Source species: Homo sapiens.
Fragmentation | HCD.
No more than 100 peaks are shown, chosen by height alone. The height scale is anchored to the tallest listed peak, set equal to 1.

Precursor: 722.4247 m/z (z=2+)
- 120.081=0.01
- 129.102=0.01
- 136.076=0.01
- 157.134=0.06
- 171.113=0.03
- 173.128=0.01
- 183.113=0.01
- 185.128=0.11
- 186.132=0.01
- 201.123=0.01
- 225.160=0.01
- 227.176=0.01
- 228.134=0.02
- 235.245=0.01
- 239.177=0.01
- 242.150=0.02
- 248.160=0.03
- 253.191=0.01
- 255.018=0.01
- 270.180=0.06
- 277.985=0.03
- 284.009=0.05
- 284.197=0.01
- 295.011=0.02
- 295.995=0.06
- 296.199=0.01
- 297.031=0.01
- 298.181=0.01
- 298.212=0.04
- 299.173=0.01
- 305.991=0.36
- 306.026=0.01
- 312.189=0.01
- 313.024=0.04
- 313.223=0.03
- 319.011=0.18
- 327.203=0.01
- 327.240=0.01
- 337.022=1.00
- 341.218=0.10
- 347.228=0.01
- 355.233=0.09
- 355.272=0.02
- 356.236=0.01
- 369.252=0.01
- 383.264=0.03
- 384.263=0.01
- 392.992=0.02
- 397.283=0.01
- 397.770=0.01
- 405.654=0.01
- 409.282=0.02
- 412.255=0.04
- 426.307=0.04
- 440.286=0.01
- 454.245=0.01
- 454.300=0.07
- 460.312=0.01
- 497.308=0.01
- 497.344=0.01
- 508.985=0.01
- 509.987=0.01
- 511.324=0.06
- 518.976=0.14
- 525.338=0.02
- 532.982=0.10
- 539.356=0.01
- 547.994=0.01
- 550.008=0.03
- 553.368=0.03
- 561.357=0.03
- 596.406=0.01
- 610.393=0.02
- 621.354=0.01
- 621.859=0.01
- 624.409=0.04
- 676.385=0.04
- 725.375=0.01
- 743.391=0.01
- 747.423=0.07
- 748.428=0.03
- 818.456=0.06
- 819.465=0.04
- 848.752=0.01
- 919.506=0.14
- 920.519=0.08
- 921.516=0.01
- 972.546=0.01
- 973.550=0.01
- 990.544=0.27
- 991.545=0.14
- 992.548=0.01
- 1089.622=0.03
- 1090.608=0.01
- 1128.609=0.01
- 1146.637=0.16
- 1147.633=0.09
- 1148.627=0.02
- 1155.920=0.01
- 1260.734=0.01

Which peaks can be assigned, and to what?
248.16 = y2 +TK | 347.23 = y3 +V | 460.31 = y4 +L | 561.36 = y5 +T | 676.39 = y6 +D | 747.42 = y7 +A | 818.46 = y8 +A | 919.51 = y9 +T | 990.54 = y10 +A | 1089.62 = y11 +V | 1146.64 = y12 +G | 185.13 = b2 +AL | 298.21 = b3 +I | 355.23 = b4 +G | 454.30 = b5 +V | 525.34 = b6 +A | 129.10 = y1-H2O | 621.35 = y13-H2O(2+) | 157.13 = a2 | 327.24 = a4 | 426.31 = a5 | 497.34 = a6 | 228.13 = internal GVA | 270.18 = internal IGV | 284.20 = internal LIG | 341.22 = internal IGVA | 383.26 = internal LIGV | 186.13 = b2 13C | 356.24 = b4 13C | 621.86 = y13-H2O(2+) 13C | 748.43 = y7 13C | 819.47 = y8 13C | 991.55 = y10 13C | 992.55 = y10 13C2 | 1147.63 = y12 13C | 1148.63 = y12 13C2

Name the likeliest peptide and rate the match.
ALIGVATAADTLVTK
Confidence in the match: high, 99%

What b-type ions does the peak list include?
b2, b3, b4, b5 and b6.